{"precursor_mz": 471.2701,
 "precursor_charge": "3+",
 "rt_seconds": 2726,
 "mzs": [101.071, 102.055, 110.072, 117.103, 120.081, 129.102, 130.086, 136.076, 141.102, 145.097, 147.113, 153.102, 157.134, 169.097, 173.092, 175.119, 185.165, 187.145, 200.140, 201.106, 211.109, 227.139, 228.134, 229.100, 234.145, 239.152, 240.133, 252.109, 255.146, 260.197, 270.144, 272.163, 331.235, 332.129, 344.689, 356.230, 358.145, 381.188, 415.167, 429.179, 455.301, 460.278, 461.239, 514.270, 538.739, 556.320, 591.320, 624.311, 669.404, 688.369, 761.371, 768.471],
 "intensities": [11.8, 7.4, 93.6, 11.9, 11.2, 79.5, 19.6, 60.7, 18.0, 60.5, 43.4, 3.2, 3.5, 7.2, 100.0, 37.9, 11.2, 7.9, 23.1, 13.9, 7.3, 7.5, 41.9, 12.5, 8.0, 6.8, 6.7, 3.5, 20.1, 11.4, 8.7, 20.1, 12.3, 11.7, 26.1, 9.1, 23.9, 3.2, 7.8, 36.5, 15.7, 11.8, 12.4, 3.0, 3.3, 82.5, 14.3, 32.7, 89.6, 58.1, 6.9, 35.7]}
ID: VQKVPATPMEALK 0.99
Calculated monoisotopic mass: 1410.7905 Da; Mass error: -1.4 ppm; Intensity explained: 37%; Bond coverage: 9 of 12; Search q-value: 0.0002; Observed mass: 1410.788 Da; Stretches of unproven order: V1-Q2, P5-T7
Peak labels:
129.10,y1-H2O
688.37,y6
147.11,y1
228.13,b2
429.18,internal-PMEA
344.69,y6^2+
358.15,internal-PME
200.14,a2
130.09,y1-NH3
455.30,b4
591.32,y5
331.24,y3
101.07,Q immonium
460.28,y4
332.13,internal-MEA
260.20,y2
356.23,b3
270.14,internal-PAT
102.06,E immonium
211.11,b2-NH3
Probable co-eluting peptide: TAVLGNIPR (2+, m/z 470.78): b2 173.09, y1 175.12, b3 272.16, y5 556.32, y6 669.40, y7 768.47

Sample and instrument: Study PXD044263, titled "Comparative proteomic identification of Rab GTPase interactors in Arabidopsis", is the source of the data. Species: Arabidopsis thaliana. Sample details: strain: Col-0; material: roots; treatment: naphthyl acetic acid; dose: 5 µM; time: 3 days after treatment (17 days growth); medium: 0.3x Murashige and Skoog, 1% sucrose, liquid; extract: anti-GFP co-immunoprecipitation of crosslinked microsomes. Protein cleavage by trypsin. MS instrument: Q Exactive.